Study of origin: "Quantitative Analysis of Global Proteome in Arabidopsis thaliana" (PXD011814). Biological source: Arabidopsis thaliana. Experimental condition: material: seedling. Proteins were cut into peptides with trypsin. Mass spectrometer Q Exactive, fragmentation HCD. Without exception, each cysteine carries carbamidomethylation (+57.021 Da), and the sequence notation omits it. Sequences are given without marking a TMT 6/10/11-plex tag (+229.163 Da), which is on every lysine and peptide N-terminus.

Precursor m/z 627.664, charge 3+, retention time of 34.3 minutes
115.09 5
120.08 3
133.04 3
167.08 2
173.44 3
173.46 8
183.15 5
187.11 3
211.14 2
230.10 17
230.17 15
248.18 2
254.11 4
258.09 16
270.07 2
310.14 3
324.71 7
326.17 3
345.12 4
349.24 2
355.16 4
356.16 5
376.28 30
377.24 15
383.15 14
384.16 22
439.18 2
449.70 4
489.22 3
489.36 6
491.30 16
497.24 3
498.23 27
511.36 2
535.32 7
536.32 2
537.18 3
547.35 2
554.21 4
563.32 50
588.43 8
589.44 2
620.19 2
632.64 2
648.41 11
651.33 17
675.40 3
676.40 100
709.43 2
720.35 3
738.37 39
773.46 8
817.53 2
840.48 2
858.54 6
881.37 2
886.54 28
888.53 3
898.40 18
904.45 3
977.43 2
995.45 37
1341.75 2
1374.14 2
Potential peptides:
  FWIPLPCSCDK: firm
Modifications: only the fixed ones | Formula: C81[13C]8H135N17[15N]2O21S2 | Theoretical neutral mass: 1879.9730 Da | Matched intensity: 78% | Cleavages seen: 10 of 10 | Precursor neutral mass: 1879.970 Da | Order not shown by the fragments: none
Annotated peaks: y1 376.28; y2 491.30; y3 651.33; y3²⁺ 326.17; y4 738.37; y5 898.40; y5²⁺ 449.70; y6 995.45; y6²⁺ 498.23; b1 377.24; b2 563.32; b3 676.40; b4 773.46; b5 886.54; y4-H2O 720.35; y5-NH3 881.37; y6-H2O 977.43; y6-H2O²⁺ 489.22; a1 349.24; a2 535.32; a3 648.41; a5 858.54; internal-IP-CO 183.15; internal-IP 211.14; internal-PC-CO 230.10; internal-PC 258.09; internal-PCS 345.12; immonium F 120.08; immonium C(cam) 133.04; tag ion 230.17